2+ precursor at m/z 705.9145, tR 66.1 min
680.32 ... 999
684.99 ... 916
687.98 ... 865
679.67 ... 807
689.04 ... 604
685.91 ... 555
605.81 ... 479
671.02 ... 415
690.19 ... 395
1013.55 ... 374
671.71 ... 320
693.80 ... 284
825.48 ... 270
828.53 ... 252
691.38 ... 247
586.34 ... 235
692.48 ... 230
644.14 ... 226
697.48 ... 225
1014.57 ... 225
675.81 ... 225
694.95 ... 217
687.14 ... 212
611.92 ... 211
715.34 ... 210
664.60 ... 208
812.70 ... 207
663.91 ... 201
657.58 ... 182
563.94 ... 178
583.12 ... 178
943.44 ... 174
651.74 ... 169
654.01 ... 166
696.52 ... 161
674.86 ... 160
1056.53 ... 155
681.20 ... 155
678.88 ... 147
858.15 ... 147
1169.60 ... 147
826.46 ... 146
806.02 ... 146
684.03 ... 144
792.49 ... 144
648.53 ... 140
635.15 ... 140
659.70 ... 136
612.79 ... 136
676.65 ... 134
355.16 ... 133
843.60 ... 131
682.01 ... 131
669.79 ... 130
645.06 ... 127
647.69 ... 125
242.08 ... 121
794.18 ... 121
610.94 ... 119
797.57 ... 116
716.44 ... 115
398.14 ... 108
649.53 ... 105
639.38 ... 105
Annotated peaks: 586.34 [y5], 715.34 [y6], 828.53 [y7], 943.44 [y8], 1056.53 [y9], 1169.60 [y10], 242.08 [b2], 355.16 [b3], 696.52 [b6], 825.48 [b7], 716.44 [y6 M+1], 826.46 [b7 M+1]
Ranked matches: {"[Carbamidomethyl]-IAILDIEPQTLK": "long shot, 30%"}
Neutral mass: 1409.814 Da

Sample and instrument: The proteins were cleaved with trypsin. These are CID spectra. Low-resolution MS/MS; allow 0.5 m/z on fragment masses.